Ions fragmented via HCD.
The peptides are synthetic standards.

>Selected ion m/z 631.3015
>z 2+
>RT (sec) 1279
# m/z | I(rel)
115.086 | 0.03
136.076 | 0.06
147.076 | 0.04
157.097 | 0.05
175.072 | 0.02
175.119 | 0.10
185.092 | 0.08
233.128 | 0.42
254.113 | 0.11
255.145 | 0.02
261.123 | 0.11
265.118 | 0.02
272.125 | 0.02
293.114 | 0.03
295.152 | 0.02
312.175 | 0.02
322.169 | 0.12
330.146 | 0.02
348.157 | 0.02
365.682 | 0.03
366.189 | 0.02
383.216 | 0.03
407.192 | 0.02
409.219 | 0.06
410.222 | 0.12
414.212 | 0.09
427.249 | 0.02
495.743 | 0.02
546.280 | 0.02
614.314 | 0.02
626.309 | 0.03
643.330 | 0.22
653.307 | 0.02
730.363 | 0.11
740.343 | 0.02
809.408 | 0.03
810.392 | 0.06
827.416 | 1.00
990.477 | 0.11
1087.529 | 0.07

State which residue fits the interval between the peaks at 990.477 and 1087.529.
The separation is 97.052, consistent with proline (P) at residue mass 97.053.

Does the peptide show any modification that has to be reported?
None to report.

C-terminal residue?
R (arginine).

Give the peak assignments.
175.119 y1, 312.175 y2, 383.216 y3, 546.280 y4, 643.330 y5, 322.169 y5^2, 730.363 y6, 365.682 y6^2, 827.416 y7, 414.212 y7^2, 990.477 y8, 495.743 y8^2, 1087.529 y9, 175.072 b2, 272.125 b3, 295.152 y2-17, 366.189 y3-17, 626.309 y5-17, 809.408 y7-18, 810.392 y7-17, 254.113 b3-18, 147.076 a2, 157.097 internal SP-28, 185.092 internal SP, 233.128 internal PY-28, 261.123 internal PY, 330.146 internal SPY-18, 348.157 internal SPY, 653.307 internal PSPYAH, 136.076 Y immonium

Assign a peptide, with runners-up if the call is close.
SSPYPSPYAHR
Estimated probability: 99%

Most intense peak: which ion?
m/z 827.416 is due to y7, that is, the last 7 residues (PSPYAHR), charge 1+.

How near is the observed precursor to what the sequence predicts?
theoretical_mz=631.3016; error=-0.2 ppm.